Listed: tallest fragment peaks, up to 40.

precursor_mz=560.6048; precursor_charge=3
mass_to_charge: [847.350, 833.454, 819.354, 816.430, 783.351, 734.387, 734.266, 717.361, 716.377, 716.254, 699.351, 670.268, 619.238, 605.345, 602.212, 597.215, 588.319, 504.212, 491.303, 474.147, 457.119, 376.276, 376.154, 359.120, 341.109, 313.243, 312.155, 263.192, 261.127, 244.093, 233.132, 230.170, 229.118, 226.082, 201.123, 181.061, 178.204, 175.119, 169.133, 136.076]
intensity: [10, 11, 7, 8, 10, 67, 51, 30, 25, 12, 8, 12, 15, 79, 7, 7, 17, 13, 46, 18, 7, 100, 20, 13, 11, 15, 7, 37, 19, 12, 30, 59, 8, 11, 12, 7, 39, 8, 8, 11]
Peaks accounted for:
  201.12 internal LD-CO
  229.12 internal LD
  230.17 tag ion
  233.13 a2
  244.09 internal DQ
  261.13 b2
  312.16 b3-CH4SO
  359.12 internal DQD
  376.15 b3
  376.28 y1
  474.15 internal DQDD
  491.30 y2
  504.21 b4
  588.32 y3-NH3
  602.21 b5-NH3
  605.35 y3
  619.24 b5
  670.27 b6-CH4SO
  716.25 b6-H2O
  716.38 y4-H2O
  717.36 y4-NH3
  734.27 b6
  734.39 y4
  783.35 b7-CH4SO
  816.43 y5-NH3
  819.35 a7
  833.45 y5
  847.35 b7
ID: M[+15.9949]LDQDDIVENDK[+229.1629]
Posterior probability: 0.99
Competing matches: nothing close
Elemental formula: C66[13C]4H115N16[15N]O28S | Monoisotopic mass: 1678.7923 Da | Matched intensity: 81% | Bond coverage: 10 of 11 | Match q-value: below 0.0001 | Species: Mus musculus | Order not fixed by the main ion series: M1-L2

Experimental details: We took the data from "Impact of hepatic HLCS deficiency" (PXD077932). This one is from Mus musculus. Recorded for this sample: run type: fraction series; material: liver; genotype: Hlcs floxed; time: 24 h fasted; tmt mix: eGFP-injected control and iCre-injected Hlcs liver knockout; fraction: 23. Digested with trypsin. Instrument: Orbitrap Fusion Lumos (fragmentation by HCD).